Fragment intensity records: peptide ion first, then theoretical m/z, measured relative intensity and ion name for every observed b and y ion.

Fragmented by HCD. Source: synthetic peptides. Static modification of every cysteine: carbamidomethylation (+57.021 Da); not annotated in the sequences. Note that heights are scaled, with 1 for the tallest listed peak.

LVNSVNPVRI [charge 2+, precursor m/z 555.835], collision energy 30
132.102;0.02 <y1> / 213.160;0.36 <b2> / 288.203;0.05 <y2> / 327.203;0.11 <b3> /
414.235;0.09 <b4> / 449.759;0.03 <y8^2> / 484.324;0.35 <y4> / 490.288;0.05 <b9^2> /
499.293;0.21 <y9^2> / 513.303;0.02 <b5> / 598.367;0.56 <y5> / 697.436;0.20 <y6> /
784.468;0.28 <y7> / 898.510;1.00 <y8> / 997.579;0.10 <y9>

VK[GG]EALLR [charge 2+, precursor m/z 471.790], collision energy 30
175.119;0.11 <y1> / 288.203;0.06 <y2> / 342.214;0.06 <b2> / 401.287;0.07 <y3> /
422.256;0.30 <y6^2> / 471.256;0.04 <b3> / 542.293;0.01 <b4> / 601.367;1.00 <y5> /
655.377;0.02 <b5> / 768.461;0.01 <b6> / 843.505;0.29 <y6>

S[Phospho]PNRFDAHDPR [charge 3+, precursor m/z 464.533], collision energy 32
175.119;0.07 <y1> / 262.632;0.05 <y4^2> / 272.172;1.00 <y2> / 298.151;0.05 <y5^2> /
387.199;0.02 <y3> / 524.258;0.02 <y4> / 560.714;0.01 <b9^2> / 595.295;0.01 <y5> /
612.797;0.01 <y10^2> / 857.390;0.01 <y7> / 868.335;0.01 <b7>

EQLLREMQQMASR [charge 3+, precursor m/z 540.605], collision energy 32
175.119;0.15 <y1> / 258.108;0.11 <b2> / 262.151;0.09 <y2> / 333.188;0.31 <y3> /
371.193;0.01 <b3> / 464.229;0.42 <y4> / 568.769;0.32 <y9^2> / 592.287;0.43 <y5> /
625.311;0.53 <y10^2> / 681.853;1.00 <y11^2> / 720.346;0.16 <y6> / 745.882;0.06 <y12^2> /
769.420;0.01 <b6> / 851.386;0.04 <y7> / 900.461;0.04 <b7> / 980.429;0.02 <y8> /
1028.519;0.02 <b8>